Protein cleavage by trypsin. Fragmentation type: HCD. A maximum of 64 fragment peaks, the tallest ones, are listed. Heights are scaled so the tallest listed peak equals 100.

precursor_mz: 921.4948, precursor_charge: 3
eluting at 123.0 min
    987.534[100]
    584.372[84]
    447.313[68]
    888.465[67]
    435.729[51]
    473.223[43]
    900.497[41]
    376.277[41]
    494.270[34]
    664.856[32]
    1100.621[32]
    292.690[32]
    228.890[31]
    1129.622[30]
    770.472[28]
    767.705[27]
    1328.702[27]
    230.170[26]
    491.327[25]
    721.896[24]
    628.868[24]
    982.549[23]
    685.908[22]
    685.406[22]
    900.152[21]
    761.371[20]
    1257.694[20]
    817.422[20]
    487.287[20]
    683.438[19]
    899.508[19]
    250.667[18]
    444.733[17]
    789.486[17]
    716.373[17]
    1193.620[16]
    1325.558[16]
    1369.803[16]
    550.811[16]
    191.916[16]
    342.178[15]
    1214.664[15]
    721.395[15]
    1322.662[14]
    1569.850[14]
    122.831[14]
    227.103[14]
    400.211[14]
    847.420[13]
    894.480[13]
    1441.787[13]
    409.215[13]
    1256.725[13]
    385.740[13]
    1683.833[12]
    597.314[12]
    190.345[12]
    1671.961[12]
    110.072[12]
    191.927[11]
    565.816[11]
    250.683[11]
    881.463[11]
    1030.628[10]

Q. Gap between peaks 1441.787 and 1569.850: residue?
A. The residue mass of glutamine (Q) is 128.059, which matches the gap of 128.063.

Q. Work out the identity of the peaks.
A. b7 = 987.534, y3 = 584.372, y2 = 447.313, b6 = 888.465, y1 = 376.277, b8 = 1100.621, y3++ = 292.690, y8-CH4SO = 1129.622, y5 = 770.472, b10 = 1328.702, whole tag = 230.170, y7-CH4SO = 982.549, precursor-CH4SO+++ = 900.152, b5 = 817.422, y4 = 683.438, y6 = 899.508, b4 = 716.373, y8 = 1193.620, internal LNN = 342.178, b9 = 1214.664, b12 = 1569.850, b11 = 1441.787, y5++ = 385.740, y8++ = 597.314, Imm-H = 110.072

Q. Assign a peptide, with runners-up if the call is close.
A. [+229.1629]-TQQETAVLNNIQFM[+15.9949]ESVHAK[+229.1629] [very strong]

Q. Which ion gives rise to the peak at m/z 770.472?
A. m/z 770.472 is due to y5, that is, the last 5 residues (SVHAK), charge 1+.

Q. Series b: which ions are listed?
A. b4, b5, b6, b7, b8, b9, b10, b11 and b12.